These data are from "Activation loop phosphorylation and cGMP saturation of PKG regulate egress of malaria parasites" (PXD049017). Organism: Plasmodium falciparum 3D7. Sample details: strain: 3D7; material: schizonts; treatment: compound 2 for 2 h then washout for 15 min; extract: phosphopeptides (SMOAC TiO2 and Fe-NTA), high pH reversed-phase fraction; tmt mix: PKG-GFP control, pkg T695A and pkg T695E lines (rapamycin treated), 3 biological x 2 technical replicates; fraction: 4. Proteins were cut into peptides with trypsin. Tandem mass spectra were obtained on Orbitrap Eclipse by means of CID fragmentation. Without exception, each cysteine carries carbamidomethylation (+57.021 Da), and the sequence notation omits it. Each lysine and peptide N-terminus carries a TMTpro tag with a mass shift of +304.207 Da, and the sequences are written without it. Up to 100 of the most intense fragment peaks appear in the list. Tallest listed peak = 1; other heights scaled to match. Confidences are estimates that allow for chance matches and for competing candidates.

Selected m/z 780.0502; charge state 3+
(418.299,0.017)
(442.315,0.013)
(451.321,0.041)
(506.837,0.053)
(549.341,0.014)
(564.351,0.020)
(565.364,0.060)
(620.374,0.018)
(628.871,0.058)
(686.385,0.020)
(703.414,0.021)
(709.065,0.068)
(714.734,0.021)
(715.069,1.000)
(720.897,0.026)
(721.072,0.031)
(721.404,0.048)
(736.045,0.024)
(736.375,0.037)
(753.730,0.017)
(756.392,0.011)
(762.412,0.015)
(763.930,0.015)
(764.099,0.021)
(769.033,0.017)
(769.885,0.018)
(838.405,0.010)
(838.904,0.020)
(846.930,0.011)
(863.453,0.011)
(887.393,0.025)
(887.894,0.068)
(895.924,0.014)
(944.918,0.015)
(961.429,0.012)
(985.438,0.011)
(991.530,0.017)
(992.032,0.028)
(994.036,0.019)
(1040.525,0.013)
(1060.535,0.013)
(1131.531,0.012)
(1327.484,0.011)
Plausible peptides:
#1 NINDNNAGS[+79.9663]FDNLNK [about even, 60%]
#2 none of these [about even, 40%]
Neutral mass: 2337.129 Da
Fragment assignments:
ion	m/z
y1	451.321
y2	565.364
b7	1060.535